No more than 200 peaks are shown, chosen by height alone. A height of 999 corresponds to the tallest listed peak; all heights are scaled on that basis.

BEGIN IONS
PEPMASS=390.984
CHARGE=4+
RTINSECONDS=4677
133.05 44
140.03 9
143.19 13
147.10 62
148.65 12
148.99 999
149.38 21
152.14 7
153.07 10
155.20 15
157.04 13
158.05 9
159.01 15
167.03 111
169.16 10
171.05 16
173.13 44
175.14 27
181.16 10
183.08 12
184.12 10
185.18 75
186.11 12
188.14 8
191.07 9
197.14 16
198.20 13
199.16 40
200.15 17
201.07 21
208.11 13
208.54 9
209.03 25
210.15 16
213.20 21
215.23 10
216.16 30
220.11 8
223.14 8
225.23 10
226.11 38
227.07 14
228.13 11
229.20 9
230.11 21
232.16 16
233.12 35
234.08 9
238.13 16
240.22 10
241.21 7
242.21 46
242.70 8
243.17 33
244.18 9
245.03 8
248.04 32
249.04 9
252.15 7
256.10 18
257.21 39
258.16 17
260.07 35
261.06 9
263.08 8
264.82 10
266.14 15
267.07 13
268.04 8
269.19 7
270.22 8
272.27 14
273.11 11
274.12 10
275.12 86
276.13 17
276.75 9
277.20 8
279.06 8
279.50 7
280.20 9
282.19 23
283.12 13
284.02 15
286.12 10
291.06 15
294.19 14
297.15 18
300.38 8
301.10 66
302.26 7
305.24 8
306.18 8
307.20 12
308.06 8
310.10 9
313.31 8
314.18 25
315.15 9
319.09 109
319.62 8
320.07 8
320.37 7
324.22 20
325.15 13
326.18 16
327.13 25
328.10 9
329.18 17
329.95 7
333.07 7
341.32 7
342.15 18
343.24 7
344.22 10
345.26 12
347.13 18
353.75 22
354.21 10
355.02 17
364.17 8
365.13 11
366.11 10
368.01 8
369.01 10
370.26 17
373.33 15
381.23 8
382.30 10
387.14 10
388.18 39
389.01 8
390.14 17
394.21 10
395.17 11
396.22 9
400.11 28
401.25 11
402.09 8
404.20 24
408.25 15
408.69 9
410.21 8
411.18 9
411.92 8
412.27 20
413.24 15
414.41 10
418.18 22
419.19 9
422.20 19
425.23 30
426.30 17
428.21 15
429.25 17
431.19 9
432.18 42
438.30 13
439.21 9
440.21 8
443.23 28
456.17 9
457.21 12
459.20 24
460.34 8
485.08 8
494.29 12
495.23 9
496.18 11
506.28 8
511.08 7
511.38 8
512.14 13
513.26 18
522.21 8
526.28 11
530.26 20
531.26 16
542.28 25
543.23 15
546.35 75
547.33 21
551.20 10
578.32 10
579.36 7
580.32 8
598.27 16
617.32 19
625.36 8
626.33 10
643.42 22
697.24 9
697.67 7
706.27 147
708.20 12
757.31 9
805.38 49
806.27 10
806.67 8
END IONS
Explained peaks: 147.10 [y1], 275.12 [y2], 388.18 [y3], 459.20 [y4], 546.35 [y5], 706.27 [y6], 805.38 [y7], 216.16 [b2], 443.23 [b4], 643.42 [b6], 327.13 [b3-NH3], 425.23 [b4-H2O], 389.01 [y3 M+1], 460.34 [y4 M+1], 547.33 [y5 M+1], 806.27 [y7 M+1]
Call: TNKVSLIVC[Carbamidomethyl]SALKK
Confidence in the match: 99%
Chemical formula: C68H125N19O20S; Calculated monoisotopic mass: 1559.9069 Da; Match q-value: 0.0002; Taxon: Escherichia coli

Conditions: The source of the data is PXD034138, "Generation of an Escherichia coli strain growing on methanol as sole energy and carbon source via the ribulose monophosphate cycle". Sample organism: Escherichia coli. Peptides were produced with trypsin as the protease. Which instrument? Orbitrap Fusion Lumos. Low-resolution MS/MS; allow 0.5 m/z on fragment masses.